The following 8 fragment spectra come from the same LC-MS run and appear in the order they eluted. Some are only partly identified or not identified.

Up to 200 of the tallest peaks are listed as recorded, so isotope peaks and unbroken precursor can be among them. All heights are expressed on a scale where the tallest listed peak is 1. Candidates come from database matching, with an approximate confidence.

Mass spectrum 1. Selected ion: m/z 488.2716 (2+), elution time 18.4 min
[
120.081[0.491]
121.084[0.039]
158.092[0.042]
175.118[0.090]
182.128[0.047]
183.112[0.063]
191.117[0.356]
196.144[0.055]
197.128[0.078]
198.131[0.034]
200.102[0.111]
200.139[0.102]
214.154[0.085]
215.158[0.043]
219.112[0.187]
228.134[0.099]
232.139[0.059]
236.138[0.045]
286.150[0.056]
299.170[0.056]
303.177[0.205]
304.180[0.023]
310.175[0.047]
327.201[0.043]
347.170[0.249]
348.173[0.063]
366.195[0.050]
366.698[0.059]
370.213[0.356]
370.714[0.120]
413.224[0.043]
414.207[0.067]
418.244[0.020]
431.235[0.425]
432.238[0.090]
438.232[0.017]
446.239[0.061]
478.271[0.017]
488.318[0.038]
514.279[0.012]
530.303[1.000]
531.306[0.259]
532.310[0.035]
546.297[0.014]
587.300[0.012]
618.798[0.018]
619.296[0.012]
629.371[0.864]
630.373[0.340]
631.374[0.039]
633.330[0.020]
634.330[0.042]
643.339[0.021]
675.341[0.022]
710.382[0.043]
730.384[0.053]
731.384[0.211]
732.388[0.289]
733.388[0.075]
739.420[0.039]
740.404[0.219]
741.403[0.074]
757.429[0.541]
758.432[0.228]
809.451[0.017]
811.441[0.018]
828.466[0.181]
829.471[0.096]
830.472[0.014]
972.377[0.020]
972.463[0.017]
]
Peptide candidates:
1. FAQVVQAGR (prob. 99%)
Annotation:
120.08  immonium F
121.08  immonium F iso1
158.09  y1-NH3
175.12  y1
191.12  a2
200.10  internal AQ
200.14  internal QV-CO
219.11  b2
228.13  internal QV
232.14  y2
286.15  y3-NH3
299.17  internal AQV
303.18  y3
304.18  y3 iso1
327.20  internal QVV
347.17  b3
348.17  b3 iso1
413.22  y4-H2O
414.21  y4-NH3
418.24  a4
431.24  y4
432.24  y4 iso1
446.24  b4
530.30  y5
531.31  y5 iso1
532.31  y5 iso2
629.37  y6
630.37  y6 iso1
631.37  y6 iso2
740.40  y7-NH3
741.40  y7-NH3 iso1
757.43  y7
758.43  y7 iso1
811.44  y8-NH3
828.47  y8
829.47  y8 iso1
830.47  y8 iso2

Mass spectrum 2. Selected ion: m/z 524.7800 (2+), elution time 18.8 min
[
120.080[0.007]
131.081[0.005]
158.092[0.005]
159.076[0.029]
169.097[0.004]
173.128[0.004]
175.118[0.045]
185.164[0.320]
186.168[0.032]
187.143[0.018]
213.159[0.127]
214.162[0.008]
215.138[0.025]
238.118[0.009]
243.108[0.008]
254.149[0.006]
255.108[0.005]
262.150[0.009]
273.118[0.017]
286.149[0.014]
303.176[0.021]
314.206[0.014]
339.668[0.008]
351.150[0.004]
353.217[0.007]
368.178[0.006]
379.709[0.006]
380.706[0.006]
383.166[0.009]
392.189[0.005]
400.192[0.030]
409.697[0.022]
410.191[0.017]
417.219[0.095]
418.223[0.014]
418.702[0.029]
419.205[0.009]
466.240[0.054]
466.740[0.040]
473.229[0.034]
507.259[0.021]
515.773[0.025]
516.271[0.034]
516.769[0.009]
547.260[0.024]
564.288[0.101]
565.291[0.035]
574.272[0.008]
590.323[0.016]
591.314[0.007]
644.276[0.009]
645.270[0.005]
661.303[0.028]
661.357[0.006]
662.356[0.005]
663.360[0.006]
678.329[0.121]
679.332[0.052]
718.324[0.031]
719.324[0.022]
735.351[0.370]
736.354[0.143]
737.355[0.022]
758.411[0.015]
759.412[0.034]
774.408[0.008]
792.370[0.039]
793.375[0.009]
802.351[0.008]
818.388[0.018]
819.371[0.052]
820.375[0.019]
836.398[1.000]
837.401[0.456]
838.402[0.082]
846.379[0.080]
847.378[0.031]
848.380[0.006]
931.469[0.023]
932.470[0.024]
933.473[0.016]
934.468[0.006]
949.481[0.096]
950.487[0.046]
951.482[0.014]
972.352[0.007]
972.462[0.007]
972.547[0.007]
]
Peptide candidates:
1. VLTGNFNQR (prob. 99%)
Annotation:
120.08  immonium F
131.08  internal TG-CO
158.09  y1-NH3
159.08  internal TG
175.12  y1
185.16  a2
186.17  a2 iso1
187.14  internal LT-CO
213.16  b2
214.16  b2 iso1
215.14  internal LT
243.11  internal NQ
255.11  internal TGN-H2O
273.12  internal TGN
286.15  y2-NH3
303.18  y2
314.21  b3
339.67  y5(2+)
353.22  b4-H2O
368.18  y6(2+)
400.19  y3-NH3
409.70  y7-H2O(2+)
410.19  y7-NH3(2+)
417.22  y3
418.22  y3 iso1
418.70  y7(2+)
419.21  y7(2+) iso1
466.24  y8-H2O(2+)
466.74  y8-H2O(2+) iso1
515.77  p-H2O(2+)
516.27  p-NH3(2+)
516.77  p-NH3(2+) iso1
547.26  y4-NH3
564.29  y4
565.29  y4 iso1
661.30  y5-NH3
678.33  y5
679.33  y5 iso1
718.32  y6-NH3
719.32  y6-NH3 iso1
735.35  y6
736.35  y6 iso1
737.36  y6 iso2
818.39  y7-H2O
819.37  y7-NH3
820.38  y7-NH3 iso1
836.40  y7
837.40  y7 iso1
838.40  y7 iso2
931.47  y8-H2O
949.48  y8
950.49  y8 iso1
951.48  y8 iso2
Probably co-isolated: LSSPATLNSR, charge 2, m/z 523.28; its peaks: y2 262.15, y5 590.32, y6 661.36, y7 758.41, y9 932.47

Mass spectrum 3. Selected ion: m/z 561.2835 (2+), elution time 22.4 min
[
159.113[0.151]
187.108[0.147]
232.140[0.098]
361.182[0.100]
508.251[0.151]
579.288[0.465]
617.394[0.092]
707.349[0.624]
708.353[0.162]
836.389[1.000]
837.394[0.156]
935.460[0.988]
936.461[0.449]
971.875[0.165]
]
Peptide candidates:
1. SVVEQAFEGR (prob. 99%)
Annotation:
159.11  a2
187.11  b2
232.14  y2
361.18  y3
508.25  y4
579.29  y5
707.35  y6
708.35  y6 iso1
836.39  y7
837.39  y7 iso1
935.46  y8
936.46  y8 iso1

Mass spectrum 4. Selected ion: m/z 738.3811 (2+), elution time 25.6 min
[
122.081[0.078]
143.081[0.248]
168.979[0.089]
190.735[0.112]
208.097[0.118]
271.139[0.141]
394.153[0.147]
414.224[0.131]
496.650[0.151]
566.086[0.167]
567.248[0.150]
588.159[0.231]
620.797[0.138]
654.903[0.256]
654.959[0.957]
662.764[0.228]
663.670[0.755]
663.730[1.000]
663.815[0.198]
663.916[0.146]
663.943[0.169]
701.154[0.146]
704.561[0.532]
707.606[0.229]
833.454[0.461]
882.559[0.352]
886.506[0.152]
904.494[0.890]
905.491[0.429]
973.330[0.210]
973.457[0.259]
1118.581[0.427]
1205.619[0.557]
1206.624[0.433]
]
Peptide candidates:
1. AAQSDVATMNNILK (prob. 90%)
Annotation:
143.08  b2
271.14  b3
833.45  y7
904.49  y8
905.49  y8 iso1
1118.58  y10
1205.62  y11
1206.62  y11 iso1

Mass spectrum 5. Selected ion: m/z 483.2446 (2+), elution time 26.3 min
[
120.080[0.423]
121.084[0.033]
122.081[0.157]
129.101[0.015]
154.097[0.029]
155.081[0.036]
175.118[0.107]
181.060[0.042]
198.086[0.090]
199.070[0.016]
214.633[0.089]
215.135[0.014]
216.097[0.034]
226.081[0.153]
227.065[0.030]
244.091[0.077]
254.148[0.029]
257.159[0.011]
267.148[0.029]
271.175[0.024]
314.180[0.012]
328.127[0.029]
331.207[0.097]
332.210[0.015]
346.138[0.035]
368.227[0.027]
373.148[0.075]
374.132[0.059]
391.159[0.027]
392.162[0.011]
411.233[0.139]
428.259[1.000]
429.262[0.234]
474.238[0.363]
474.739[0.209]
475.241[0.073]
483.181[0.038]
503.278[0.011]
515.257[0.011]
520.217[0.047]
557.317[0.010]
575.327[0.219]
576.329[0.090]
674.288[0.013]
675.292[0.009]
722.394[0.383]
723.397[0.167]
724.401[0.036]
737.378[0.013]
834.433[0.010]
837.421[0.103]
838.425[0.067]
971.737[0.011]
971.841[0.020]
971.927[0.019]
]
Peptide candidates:
1. QDFFPGVR (prob. 99%)
Annotation:
120.08  immonium F
121.08  immonium F iso1
155.08  internal PG
175.12  y1
214.63  y4(2+)
215.14  y4(2+) iso1
216.10  a2
226.08  b2-H2O
227.07  b2-NH3
244.09  b2
254.15  internal PGV
257.16  y2-NH3
314.18  y3-NH3
331.21  y3
332.21  y3 iso1
373.15  b3-H2O
374.13  b3-NH3
391.16  b3
392.16  b3 iso1
411.23  y4-NH3
428.26  y4
429.26  y4 iso1
474.24  p-H2O(2+)
474.74  p-H2O(2+) iso1
475.24  p-H2O(2+) iso2
520.22  b4-H2O
575.33  y5
576.33  y5 iso1
674.29  b6-H2O
675.29  b6-H2O iso1
722.39  y6
723.40  y6 iso1
724.40  y6 iso2
837.42  y7
838.43  y7 iso1

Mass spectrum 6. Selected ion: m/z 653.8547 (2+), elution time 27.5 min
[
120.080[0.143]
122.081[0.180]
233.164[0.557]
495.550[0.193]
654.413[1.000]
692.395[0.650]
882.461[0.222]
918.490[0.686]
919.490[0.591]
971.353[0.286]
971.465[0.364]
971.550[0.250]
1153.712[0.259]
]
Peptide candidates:
1. FLQPEPTFISK (prob. 60%)
Annotation:
120.08  immonium F
233.16  a2
692.40  y6
918.49  y8
919.49  y8 iso1

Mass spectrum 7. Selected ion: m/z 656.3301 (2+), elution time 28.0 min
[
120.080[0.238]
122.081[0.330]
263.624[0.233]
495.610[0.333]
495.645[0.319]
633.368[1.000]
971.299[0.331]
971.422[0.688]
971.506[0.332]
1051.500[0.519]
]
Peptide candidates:
1. FLSESDPIFTR (prob. 60%)
Annotation:
120.08  immonium F
633.37  y5
1051.50  y9

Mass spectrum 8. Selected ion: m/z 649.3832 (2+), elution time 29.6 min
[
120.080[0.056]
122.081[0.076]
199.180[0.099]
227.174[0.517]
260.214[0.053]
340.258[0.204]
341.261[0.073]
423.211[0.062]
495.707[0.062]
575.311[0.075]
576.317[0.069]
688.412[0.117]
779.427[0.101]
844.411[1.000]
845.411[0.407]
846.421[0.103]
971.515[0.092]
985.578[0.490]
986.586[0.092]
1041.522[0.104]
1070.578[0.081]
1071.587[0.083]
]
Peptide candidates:
1. LLIQQAQQLSR (prob. 60%)
2. ILIIPGDAELSR isolated at M+1 (prob. 20%)
Annotation, taking the likeliest candidate:
199.18  a2
227.17  b2
340.26  b3
341.26  b3 iso1
1071.59  y9

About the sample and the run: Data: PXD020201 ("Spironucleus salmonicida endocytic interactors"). This one is from Spironucleus salmonicida. The study looks at the endocytic system of Giardia lamblia and related metamonads, including clathrin heavy chain (CHC) and light chain across lineages. For Spironucleus salmonicida, HA-tagged CHC interactors were identified by native (non-cross-linked) co-immunoprecipitation, with co-IPs from non-transgenic wild-type parasites as controls. The sample: extract: native anti-HA co-immunoprecipitation eluate. The digestion used trypsin. The spectra were recorded on Orbitrap Fusion Lumos.